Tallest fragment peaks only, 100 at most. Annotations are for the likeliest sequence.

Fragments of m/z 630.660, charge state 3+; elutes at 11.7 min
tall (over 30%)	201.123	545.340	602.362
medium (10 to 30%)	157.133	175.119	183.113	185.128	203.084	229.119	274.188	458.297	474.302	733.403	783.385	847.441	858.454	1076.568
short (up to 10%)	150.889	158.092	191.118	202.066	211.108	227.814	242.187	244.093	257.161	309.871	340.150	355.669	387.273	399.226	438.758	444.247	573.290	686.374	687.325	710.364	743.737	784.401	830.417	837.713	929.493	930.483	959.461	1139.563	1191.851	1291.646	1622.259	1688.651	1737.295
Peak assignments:
y1 +R	175.119
y2 +V	274.188
y3 +L	387.273
y4 +S	474.302
y5 +A	545.340
y6 +G	602.362
y7 +M	733.403
y8 +N	847.441
y12	1291.646
y13++ +K	710.364
b2 +EV	229.119
y1-NH3	158.092
y2-NH3	257.161
y8-NH3	830.417
y9-NH3	959.461
b2-H2O	211.108
b3-H2O	340.150
b7-H2O	783.385
b10-H2O	1139.563
a2	201.123
int(LK)	242.187
int(EN)	244.093
int(LKDS)	444.247
Possible sequences:
#1 EVELKDSLENMGASLVR, high
Formula: C79H136N22O29S
Species: Campylobacter jejuni
Precursor neutral mass: 1888.958 Da
Residues whose order the peaks leave open: E1-V2, E3-L4, D6-E9

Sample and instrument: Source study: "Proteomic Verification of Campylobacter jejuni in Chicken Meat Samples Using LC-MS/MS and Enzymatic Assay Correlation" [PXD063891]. Sample: Campylobacter jejuni. Experimental condition: material: bacterial colonies isolated from retail chicken meat; medium: selective agar, microaerobic, 37 °C; extract: whole-cell lysate, in-gel trypsin digest. Protein cleavage by trypsin. The spectra were recorded on Orbitrap Exploris 240.